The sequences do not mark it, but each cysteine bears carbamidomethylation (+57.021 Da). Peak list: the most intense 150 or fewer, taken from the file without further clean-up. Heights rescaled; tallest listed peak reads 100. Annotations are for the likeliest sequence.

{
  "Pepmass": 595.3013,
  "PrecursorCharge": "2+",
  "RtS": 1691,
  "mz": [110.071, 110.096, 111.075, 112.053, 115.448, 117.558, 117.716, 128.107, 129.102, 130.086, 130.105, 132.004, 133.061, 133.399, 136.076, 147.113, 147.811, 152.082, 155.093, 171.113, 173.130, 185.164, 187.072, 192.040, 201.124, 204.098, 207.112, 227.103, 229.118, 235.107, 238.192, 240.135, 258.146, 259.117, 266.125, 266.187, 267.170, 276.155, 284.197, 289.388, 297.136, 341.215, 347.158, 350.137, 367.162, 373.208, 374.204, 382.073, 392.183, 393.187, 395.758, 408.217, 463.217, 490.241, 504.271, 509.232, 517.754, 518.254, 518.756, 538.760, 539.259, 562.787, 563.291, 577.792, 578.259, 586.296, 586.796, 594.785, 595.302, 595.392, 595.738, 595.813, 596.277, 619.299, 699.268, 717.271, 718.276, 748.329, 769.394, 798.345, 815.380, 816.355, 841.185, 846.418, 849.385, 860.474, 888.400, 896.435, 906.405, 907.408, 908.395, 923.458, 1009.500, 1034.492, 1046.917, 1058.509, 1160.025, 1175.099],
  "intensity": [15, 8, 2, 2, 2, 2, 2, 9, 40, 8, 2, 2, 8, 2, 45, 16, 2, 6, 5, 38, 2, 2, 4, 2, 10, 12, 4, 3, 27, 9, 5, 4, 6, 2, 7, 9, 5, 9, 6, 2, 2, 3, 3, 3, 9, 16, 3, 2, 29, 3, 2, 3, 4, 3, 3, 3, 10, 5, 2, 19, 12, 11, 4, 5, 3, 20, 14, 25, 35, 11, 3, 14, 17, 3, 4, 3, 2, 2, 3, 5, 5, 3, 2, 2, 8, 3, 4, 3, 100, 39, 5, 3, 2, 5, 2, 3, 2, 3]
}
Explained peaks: y1 +K = 147.113, y2 +E = 276.155, y4 +EV = 504.271, y5 +D = 619.299, y6 +E = 748.329, y7 +T = 849.385, y8 +G = 906.405, y9 +K = 1034.492, y9++ = 517.754, b2 +[Acetyl]-LK = 284.197, b3 +G = 341.215, b7 = 815.380, y1-H2O = 129.102, y1-NH3 = 130.086, y2-H2O = 258.146, y8-H2O = 888.400, b2-H2O = 266.187, b2-NH3 = 267.170, b7-NH3 = 798.345, b8-H2O = 896.435, a1 = 128.107, prec-H2O++ = 586.296, prec++ = 595.302, y1-H2O isotope = 130.105, y9++ isotope = 518.254, y9++ 2nd isotope = 518.756, prec-H2O++ isotope = 586.796, y8 isotope = 907.408
Hits:
1. [Acetyl]-LKGTEDEVEK [high]
Mods: acetylation on the N-terminus | Chemical formula: C50H84N12O21 | Theoretical neutral mass: 1188.5874 Da | Precursor mass error: +0.5 ppm | Matched intensity: 44% | Cleavages seen: 9 of 9 | Measured neutral mass: 1188.588 Da

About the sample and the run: Sample organism: Homo sapiens. Peptides were produced with trypsin as the protease. Fragment ions were generated by HCD.